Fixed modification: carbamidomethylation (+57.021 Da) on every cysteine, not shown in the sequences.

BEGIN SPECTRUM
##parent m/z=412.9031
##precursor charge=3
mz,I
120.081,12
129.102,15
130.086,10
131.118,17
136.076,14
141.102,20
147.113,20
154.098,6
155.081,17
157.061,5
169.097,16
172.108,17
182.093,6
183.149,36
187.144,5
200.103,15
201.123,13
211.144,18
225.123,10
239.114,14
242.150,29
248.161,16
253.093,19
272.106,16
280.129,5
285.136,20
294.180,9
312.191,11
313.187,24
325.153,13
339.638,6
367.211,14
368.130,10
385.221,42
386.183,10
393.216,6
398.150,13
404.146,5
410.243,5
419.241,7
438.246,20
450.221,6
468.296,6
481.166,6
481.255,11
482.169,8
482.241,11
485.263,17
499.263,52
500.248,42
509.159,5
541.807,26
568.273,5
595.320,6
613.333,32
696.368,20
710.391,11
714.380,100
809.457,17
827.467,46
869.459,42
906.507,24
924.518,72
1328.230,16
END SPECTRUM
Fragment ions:
147.11 → y1
248.16 → y2
385.22 → y3
500.25 → y4
613.33 → y5
714.38 → y6
827.47 → y7
924.52 → y8
242.15 → b2
313.19 → b3
410.24 → b4
129.10 → y1-H2O
130.09 → y1-NH3
367.21 → y3-H2O
482.24 → y4-H2O
595.32 → y5-H2O
696.37 → y6-H2O
809.46 → y7-H2O
906.51 → y8-H2O
225.12 → b2-NH3
393.22 → b4-NH3
141.10 → AP-CO internal
169.10 → AP internal
172.11 → QA-CO internal
183.15 → PL-CO internal
200.10 → QA internal
211.14 → PL internal
239.11 → HT internal
253.09 → DH internal
294.18 → PLT-H2O internal
312.19 → PLT internal
Peptide matches:
  IQAPLTIDHTK	almost certain, 99%
Explained intensity: 63%
Protein match: Serine/arginine repetitive matrix protein 2-like (LOC113508830, A0A7E5X5N9)
Location: 288-298
Taxon: Trichoplusia ni
Observed mass: 1235.687 Da
Stretches of unproven order: I1-Q2

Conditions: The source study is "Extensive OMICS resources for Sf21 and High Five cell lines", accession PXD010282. The study covers Spodoptera frugiperda and Trichoplusia ni. The sample: strain: High Five; material: cells; extract: tryptic peptides, high pH reversed-phase prefractionated; method: MaxQuant Andromeda peak list, HCD FTMS. The protease used was trypsin. Fragments with a clear isotope pattern were recalculated as singly charged ions.